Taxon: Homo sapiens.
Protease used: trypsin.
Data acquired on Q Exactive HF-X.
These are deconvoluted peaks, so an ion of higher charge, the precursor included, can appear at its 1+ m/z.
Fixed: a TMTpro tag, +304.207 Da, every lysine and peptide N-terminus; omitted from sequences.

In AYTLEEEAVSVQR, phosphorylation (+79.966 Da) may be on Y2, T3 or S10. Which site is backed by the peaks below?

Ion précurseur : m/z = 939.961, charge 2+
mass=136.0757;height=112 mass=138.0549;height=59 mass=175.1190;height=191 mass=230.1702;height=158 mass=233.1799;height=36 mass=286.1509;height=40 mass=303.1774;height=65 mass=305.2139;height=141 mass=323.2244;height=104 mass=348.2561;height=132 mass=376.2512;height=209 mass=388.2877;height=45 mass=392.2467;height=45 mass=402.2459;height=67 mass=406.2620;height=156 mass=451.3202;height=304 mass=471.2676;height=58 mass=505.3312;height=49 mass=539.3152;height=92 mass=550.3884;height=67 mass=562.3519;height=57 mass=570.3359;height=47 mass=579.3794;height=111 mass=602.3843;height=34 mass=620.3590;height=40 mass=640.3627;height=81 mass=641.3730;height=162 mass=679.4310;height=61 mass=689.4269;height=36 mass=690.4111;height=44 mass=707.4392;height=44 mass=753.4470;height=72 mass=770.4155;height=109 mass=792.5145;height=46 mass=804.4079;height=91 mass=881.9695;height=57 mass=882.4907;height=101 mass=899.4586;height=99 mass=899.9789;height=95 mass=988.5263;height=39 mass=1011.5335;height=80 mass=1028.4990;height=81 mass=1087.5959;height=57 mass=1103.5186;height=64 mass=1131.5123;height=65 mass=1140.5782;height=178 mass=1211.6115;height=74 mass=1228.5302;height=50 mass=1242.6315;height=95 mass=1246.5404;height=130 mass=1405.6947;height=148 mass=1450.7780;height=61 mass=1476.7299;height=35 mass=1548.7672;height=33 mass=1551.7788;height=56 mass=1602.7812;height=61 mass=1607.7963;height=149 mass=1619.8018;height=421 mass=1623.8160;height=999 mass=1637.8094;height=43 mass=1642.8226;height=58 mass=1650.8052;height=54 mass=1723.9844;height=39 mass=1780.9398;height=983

Putting the modification on S10 matches b3 at 640.3627, b5 at 882.4907 and b7 at 1140.5782; putting it on T3 does not. Judged by b2 at 539.3152, b5 at 882.4907 and b7 at 1140.5782, the fit is to S10 and not to Y2. Modification site S10, peptide AYTLEEEAVS[Phospho]VQR.

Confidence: 0.99
Fragment ions: 136.0757 Y immonium, 175.1190 y1, 286.1509 y2-NH3, 303.1774 y2, 305.2139 tag ion, 348.2561 a1, 376.2512 b1, 402.2459 y3, 471.2676 y4-H3PO4, 539.3152 b2, 570.3359 y5-H3PO4, 640.3627 b3, 641.3730 y6-H3PO4, 753.4470 b4, 770.4155 y7-H3PO4, 882.4907 b5, 899.4586 y8-H3PO4, 1011.5335 b6, 1028.4990 y9-H3PO4, 1140.5782 b7, 1211.6115 b8, 1242.6315 y11-H3PO4, 1405.6947 y12-H3PO4